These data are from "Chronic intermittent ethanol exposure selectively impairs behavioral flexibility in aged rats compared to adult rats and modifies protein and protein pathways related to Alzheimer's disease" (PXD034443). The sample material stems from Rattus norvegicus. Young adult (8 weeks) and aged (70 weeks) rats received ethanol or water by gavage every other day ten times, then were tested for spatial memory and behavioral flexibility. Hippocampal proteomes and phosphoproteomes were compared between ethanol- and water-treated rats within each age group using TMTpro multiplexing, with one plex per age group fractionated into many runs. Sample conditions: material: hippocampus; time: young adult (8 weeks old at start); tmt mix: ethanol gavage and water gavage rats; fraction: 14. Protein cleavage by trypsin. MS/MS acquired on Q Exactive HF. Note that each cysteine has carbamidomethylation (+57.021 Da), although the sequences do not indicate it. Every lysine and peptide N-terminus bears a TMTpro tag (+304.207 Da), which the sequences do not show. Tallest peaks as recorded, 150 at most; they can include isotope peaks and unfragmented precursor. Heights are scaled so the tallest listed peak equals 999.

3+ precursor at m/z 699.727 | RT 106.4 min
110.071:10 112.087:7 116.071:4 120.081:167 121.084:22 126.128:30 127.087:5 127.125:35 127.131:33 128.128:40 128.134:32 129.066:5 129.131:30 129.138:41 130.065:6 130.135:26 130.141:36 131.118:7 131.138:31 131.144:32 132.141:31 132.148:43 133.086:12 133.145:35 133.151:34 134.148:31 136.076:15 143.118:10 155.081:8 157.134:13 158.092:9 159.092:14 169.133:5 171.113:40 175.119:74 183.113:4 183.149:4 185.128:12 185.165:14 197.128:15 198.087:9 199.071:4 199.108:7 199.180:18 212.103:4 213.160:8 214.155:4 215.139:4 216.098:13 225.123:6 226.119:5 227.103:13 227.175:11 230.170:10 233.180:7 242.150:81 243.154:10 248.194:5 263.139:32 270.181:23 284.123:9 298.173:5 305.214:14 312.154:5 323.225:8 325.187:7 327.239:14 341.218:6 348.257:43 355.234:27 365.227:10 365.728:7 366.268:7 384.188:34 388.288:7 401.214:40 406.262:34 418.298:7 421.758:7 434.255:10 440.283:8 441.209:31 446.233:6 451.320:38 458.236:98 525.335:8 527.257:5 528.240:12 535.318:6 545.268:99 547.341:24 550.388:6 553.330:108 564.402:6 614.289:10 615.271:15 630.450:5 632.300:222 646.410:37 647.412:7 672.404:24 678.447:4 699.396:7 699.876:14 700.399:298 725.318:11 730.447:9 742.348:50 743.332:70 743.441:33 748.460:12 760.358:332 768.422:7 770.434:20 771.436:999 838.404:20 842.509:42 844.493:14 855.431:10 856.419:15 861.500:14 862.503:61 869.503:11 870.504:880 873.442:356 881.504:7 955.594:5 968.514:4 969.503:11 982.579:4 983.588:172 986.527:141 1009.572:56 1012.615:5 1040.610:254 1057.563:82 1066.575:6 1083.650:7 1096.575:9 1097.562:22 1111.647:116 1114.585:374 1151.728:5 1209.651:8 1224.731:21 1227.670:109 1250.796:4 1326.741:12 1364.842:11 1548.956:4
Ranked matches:
* TFFAVIGALLQSSGPER (confidence 99%)
Modifications: only the fixed ones
Elemental formula: C90[13C]7H154N22[15N]2O27
Explained intensity: 85%
Bond coverage: 14 of 16
Taxon: Rattus norvegicus
Neutral mass: 2096.159 Da
Order taken from the database: F3-A4, P15-E16
What each peak is: 112.087 R-NH3 immonium, 120.081 F immonium, 121.084 F immonium isotope, 126.128 reporter ion, 127.087 int GP-CO, 127.125 reporter ion, 127.131 reporter ion, 128.128 reporter ion, 128.134 reporter ion, 129.066 int GA, 129.131 reporter ion, 129.138 reporter ion, 130.135 reporter ion, 130.141 reporter ion, 131.138 reporter ion, 131.144 reporter ion, 132.141 reporter ion, 132.148 reporter ion, 133.145 reporter ion, 133.151 reporter ion, 134.148 reporter ion, 143.118 int AV-CO, 155.081 int GP, 157.134 int AL-CO, 158.092 y1-NH3, 171.113 int AV, 175.119 y1, 185.128 int AL, 185.165 int VI-CO, 198.087 int QS-H2O, 199.108 int PE-CO, 199.180 int LL-CO, 213.160 int VI, 214.155 int LQ-CO, 216.098 int QS, 227.103 int PE, 227.175 int LL, 242.150 int LQ, 243.154 int LQ isotope, 270.181 int VIG, 284.123 int GPE, 305.214 cleaved tag, 341.218 int AVIG, 355.234 int LLQ, 384.188 y3-NH3, 401.214 y3, 406.262 b1, 441.209 y4-NH3, 458.236 y4, 525.335 a2, 527.257 y5-H2O, 528.240 y5-NH3, 535.318 b2-H2O, 545.268 y5, 553.330 b2, 614.289 y6-H2O, 615.271 y6-NH3, 632.300 y6, 672.404 a3, 742.348 y7-H2O, 743.332 y7-NH3, 743.441 a4, 760.358 y7, 771.436 b4, 842.509 a5, 855.431 y8-H2O, 856.419 y8-NH3, 870.504 b5, 873.442 y8, 955.594 a6, 968.514 y9-H2O, 969.503 y9-NH3, 983.588 b6, 986.527 y9, 1012.615 a7, 1040.610 b7, 1057.563 y10, 1083.650 a8, 1096.575 y11-H2O, 1097.562 y11-NH3, 1111.647 b8, 1114.585 y11, 1209.651 y12-H2O, 1224.731 b9, 1227.670 y12, 1326.741 y13